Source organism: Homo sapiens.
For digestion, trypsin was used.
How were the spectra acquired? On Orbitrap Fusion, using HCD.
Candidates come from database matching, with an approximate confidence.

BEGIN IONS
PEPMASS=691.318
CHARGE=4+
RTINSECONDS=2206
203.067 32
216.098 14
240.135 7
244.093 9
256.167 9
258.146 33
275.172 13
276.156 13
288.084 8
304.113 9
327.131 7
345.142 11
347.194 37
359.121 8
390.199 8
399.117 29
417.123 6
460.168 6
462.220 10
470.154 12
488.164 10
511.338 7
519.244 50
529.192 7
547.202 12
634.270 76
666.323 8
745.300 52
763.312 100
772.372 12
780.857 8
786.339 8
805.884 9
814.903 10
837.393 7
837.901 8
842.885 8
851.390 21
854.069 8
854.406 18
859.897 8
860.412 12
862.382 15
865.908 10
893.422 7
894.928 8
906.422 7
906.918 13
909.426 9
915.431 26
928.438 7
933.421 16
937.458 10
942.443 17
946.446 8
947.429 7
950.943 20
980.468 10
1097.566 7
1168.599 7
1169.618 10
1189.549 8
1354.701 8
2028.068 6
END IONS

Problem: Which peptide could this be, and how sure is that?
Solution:
  SDTNEWNKNDDRLLQAVEN[Deamidated]GDAEK (very strong, 99%)

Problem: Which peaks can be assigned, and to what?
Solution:
276.156: y2
347.194: y3
462.220: y4
519.244: y5
634.270: y6
763.312: y7
862.382: y8
933.421: y9
837.393: y15++
854.069: y22+++
203.067: b2
304.113: b3
547.202: b5
851.390: b14++
915.431: b15++
950.943: b16++
258.146: y2-H2O
745.300: y7-H2O
529.192: b5-H2O
786.339: b13-NH3++
842.885: b14-NH3++
906.422: b15-H2O++
906.918: b15-NH3++
942.443: b16-NH3++
216.098: internal TN
244.093: internal NE
288.084: internal N[Deamidated]GD
327.131: internal TNE-H2O
345.142: internal TNE
359.121: internal N[Deamidated]GDA
460.168: internal DTNE
511.338: internal RLLQ
837.901: y15++ M+1
854.406: y22+++ M+1

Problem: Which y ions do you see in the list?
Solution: y2, y3, y4, y5, y6, y7, y8, y9, y15 and y22.

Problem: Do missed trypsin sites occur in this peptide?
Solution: 2 in total, after K8 and R12.

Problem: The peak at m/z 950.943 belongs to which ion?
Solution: The signal at m/z 950.943 is annotated b16++: the first 16 residues (SDTNEWNKNDDRLLQA), charge 2+.